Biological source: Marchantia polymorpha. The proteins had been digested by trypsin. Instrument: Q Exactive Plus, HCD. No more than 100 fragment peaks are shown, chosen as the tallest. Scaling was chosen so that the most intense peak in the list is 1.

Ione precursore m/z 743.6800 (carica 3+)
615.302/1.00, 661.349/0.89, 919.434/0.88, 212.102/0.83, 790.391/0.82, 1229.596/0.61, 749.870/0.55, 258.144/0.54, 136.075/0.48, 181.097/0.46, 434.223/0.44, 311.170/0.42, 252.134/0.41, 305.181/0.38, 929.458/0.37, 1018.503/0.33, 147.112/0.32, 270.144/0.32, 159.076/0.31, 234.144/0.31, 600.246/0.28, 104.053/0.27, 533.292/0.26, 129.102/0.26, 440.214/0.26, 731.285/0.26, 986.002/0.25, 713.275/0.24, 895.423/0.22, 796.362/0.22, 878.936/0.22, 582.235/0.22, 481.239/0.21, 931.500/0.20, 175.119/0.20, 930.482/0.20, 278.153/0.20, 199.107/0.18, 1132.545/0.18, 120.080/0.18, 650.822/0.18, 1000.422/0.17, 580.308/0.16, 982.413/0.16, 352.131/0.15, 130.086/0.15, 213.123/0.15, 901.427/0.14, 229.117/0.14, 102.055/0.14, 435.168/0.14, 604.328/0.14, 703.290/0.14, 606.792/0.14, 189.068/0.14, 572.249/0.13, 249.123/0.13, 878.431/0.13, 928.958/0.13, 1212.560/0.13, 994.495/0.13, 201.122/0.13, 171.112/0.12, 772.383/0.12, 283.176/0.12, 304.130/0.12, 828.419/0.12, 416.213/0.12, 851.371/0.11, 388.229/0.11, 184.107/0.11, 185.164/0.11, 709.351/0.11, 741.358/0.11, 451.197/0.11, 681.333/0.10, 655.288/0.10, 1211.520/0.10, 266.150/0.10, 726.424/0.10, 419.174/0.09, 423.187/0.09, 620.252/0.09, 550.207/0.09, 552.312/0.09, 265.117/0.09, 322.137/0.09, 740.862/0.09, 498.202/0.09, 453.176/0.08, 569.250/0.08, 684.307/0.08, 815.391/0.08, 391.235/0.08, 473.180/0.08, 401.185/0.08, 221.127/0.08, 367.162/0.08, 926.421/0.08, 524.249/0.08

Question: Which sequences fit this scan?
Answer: MGYTFMPTAPNVEEGAVEASK, probability 99%

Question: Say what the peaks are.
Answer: 102.055 is Imm-E, 104.053 is Imm-M, 120.080 is Imm-F, 129.102 is y1-18, 130.086 is y1-17, 136.075 is Imm-Y, 147.112 is y1, 159.076 is internal-AS, 171.112 is internal-AV, 181.097 is internal-PT-18, 184.107 is internal-PN-28, 189.068 is b2, 199.107 is internal-PT, 201.122 is internal-VE-28, 212.102 is internal-PN, 221.127 is internal-TF-28, 229.117 is internal-VE, 234.144 is y2, 249.123 is internal-TF, 252.134 is internal-PTA-18, 258.144 is y5-18^2+, 265.117 is internal-YT, 270.144 is internal-PTA, 304.130 is internal-GYT-18, 305.181 is y3, 311.170 is internal-PNV, 322.137 is internal-GYT, 352.131 is b3, 401.185 is internal-MPTA, 416.213 is y4-18, 434.223 is y4, 435.168 is b4-18, 440.214 is internal-PNVE, 453.176 is b4, 481.239 is internal-PTAPN, 533.292 is y5, 572.249 is a5, 580.308 is internal-PTAPNV, 582.235 is b5-18, 600.246 is b5, 604.328 is y6, 606.792 is y12-17^2+, 615.302 is y12^2+, 650.822 is y13^2+, 661.349 is y7, 703.290 is a6, 713.275 is b6-18, 731.285 is b6, 740.862 is y15-18^2+, 741.358 is y15-17^2+, 749.870 is y15^2+, 772.383 is y8-18, 790.391 is y8, 815.391 is y16^2+, 901.427 is y9-18, 919.434 is y9, 982.413 is b9-18, 1000.422 is b9, 1018.503 is y10, 1132.545 is y11, 1211.520 is b11, 1212.560 is y12-17, 1229.596 is y12

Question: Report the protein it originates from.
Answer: Uncharacterized protein (AXG93_1231s1040, A0A176VRN6), residues 154 to 174; it is shared, with other genes numbering 1.

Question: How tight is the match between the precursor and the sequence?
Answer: We calculate m/z 743.6783, so the error is +2.3 ppm.